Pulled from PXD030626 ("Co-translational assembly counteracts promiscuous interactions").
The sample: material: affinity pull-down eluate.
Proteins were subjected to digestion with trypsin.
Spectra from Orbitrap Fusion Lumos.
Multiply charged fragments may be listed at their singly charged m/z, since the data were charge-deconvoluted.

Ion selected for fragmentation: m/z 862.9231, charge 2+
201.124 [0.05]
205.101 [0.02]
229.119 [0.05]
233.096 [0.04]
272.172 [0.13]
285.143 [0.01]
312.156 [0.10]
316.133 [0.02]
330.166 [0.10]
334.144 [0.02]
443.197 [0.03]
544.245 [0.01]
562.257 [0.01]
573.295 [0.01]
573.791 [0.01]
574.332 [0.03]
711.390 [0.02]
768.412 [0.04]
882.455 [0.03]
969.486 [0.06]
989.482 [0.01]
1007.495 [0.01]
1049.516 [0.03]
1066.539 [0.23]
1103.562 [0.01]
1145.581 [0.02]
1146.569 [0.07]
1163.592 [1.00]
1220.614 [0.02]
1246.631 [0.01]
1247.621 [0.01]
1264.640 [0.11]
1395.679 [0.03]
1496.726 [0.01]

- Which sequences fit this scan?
  DLTMTPPSNGHGALSAR - high

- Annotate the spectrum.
  a2 (201.124), internal-TM-CO (205.101), b2 (229.119), internal-TM (233.096), b3-H2O (312.156), internal-TMT-H2O (316.133), b3 (330.166), internal-TMT (334.144), b4-H2O (443.197), b5-H2O (544.245), b5 (562.257), y12-H2O++ (573.295), y12-NH3++ (573.791), y6 (574.332), y7 (711.390), y8 (768.412), y9 (882.455), y10 (969.486), y11-NH3 (1049.516), y11 (1066.539), y12-H2O (1145.581), y12-NH3 (1146.569), y12 (1163.592), y13-H2O (1246.631), y13-NH3 (1247.621), y13 (1264.640), y14 (1395.679), y15 (1496.726)

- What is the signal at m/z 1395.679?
  m/z 1395.679 corresponds to y14, i.e. the last 14 residues (MTPPSNGHGALSAR), charge 1+.